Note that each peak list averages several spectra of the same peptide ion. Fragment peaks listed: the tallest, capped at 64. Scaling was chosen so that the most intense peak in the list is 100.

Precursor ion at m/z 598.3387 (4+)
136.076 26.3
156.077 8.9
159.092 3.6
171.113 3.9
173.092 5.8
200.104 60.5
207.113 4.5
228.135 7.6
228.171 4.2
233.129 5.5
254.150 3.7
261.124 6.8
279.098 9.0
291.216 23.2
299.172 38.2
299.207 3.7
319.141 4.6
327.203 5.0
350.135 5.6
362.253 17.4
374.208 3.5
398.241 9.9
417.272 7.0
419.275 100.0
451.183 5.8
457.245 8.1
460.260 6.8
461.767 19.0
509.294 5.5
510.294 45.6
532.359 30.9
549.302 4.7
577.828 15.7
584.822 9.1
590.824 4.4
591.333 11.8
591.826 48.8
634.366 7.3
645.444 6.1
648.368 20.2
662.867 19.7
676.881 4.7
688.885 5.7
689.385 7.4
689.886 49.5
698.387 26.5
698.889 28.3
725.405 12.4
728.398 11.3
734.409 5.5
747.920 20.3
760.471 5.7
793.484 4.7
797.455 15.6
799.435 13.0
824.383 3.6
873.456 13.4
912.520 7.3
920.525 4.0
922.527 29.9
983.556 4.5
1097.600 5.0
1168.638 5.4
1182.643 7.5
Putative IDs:
#1 [iTRAQ4plex]-K[iTRAQ4plex]VNYEPYLTAYDLIGAK[iTRAQ4plex] | 99%
Modifications: an iTRAQ 4-plex tag on the N-terminus, an iTRAQ 4-plex tag on K1 and an iTRAQ 4-plex tag on K17
Explained intensity: 61%
Fragment matches: 419.275 y3 | 689.886 b9-H2O 2+ | 591.826 b7 2+ | 510.294 b6 2+ | 532.359 y4 | 922.527 b5 | 698.889 b9 2+ | 136.076 Y immonium | 291.216 y1 | 648.368 b8 2+ | 461.767 b5 2+ | 362.253 y2 | 797.455 prec 3+ | 873.456 b12 2+ | 799.435 y13 2+ | 725.405 b10-H2O 2+ | 279.098 internal YD | 1182.643 b7 | 261.124 internal PY | 645.444 y5 | 451.183 internal TAYD | 173.092 internal TA | 760.471 y6 | 350.135 internal AYD | 734.409 b10 2+ | 233.129 internal PY-CO | 793.484 b4 | 171.113 internal IG | 374.208 internal PYL

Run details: The analysed material came from Plasmodium falciparum. Peptides were fragmented with HCD.